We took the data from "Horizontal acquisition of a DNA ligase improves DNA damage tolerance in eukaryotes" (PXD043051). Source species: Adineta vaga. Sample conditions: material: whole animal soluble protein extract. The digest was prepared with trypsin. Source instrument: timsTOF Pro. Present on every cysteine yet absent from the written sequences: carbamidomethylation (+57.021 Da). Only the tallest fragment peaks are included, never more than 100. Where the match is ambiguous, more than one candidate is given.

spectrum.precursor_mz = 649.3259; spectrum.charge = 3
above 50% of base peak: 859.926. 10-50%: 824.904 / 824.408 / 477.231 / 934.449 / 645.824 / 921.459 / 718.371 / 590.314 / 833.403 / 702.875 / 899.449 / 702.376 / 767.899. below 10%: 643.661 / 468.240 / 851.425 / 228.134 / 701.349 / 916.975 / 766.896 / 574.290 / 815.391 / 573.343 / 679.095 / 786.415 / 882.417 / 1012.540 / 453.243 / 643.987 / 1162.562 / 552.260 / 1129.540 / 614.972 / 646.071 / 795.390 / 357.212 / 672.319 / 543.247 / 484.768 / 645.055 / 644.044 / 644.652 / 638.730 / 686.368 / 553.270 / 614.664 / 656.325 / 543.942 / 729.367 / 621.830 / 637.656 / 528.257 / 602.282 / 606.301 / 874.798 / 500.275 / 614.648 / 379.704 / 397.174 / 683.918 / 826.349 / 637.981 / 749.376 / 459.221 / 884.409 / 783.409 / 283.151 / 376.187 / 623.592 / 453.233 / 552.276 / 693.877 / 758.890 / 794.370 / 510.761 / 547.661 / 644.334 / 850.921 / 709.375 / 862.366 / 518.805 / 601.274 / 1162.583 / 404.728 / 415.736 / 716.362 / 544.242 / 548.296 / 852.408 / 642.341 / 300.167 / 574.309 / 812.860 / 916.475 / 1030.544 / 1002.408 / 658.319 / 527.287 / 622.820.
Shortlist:
#1 NLADEIKDLTDQLTDGGK [99%]
Elemental formula: C81H136N22O33; Mass error: -4.2 ppm; Matched intensity: 55%; Cleavages seen: 14 of 17; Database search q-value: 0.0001; Precursor neutral mass: 1944.956 Da; Order taken from the database: D15-K18
Ions assigned: 859.926 is y16++; 824.904 is y15++ isotope; 824.408 is y15++; 477.231 is y5; 934.449 is y9; 645.824 is y12++; 718.371 is y7; 590.314 is y6; 833.403 is y8; 702.875 is y13++ isotope; 899.449 is b8; 702.376 is y13++; 643.661 is prec-NH3+++; 228.134 is b2; 701.349 is y7-NH3; 766.896 is y14++; 815.391 is y8-H2O; 882.417 is b8-NH3; 1012.540 is b9; 1162.562 is y11; 357.212 is internal-IKD; 543.247 is b5; 656.325 is b6; 606.301 is b11-NH3++; 397.174 is b4-NH3; 459.221 is y5-H2O; 376.187 is y4; 850.921 is y16-H2O++; 916.475 is y17++